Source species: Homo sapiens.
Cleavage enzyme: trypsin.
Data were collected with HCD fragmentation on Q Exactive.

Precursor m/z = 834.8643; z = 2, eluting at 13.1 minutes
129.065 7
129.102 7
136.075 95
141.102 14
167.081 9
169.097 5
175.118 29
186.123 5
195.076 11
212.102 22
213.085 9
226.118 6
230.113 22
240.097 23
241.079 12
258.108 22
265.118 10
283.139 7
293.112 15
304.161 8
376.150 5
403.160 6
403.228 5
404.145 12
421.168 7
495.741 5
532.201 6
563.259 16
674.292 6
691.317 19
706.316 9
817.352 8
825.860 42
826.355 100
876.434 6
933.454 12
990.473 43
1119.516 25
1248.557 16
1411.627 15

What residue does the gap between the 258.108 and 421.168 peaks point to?
The interval measures 163.060 and matches tyrosine (Y), residue mass 163.063.

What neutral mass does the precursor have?
1667.714 Da, calculated as (m/z − 1.00728) × 2.

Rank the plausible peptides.
1) QEYEEGGK(cam)QC(cam)VER [90%]

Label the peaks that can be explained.
826.355 -> p-NH3(2+), 136.075 -> imm(Y), 990.473 -> y_8, 825.860 -> p-H2O(2+), 175.118 -> y_1, 1119.516 -> y_9, 240.097 -> b_2-H2O, 230.113 -> a_2, 258.108 -> b_2, 691.317 -> y_5, 1248.557 -> y_10, 563.259 -> y_4, 1411.627 -> y_11, 293.112 -> internal EY, 933.454 -> y_7, 241.079 -> b_2-NH3, 404.145 -> b_3-NH3, 265.118 -> internal EY-CO, 706.316 -> y_11(2+), 304.161 -> y_2, 421.168 -> b_3, 674.292 -> y_5-NH3, 403.160 -> b_3-H2O, 876.434 -> y_6, 532.201 -> b_4-H2O, 495.741 -> y_8(2+), 403.228 -> y_3

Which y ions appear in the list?
y1, y2, y3, y4, y5, y6, y7, y8, y9, y10 and y11.

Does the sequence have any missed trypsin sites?
Missed cleavages: none.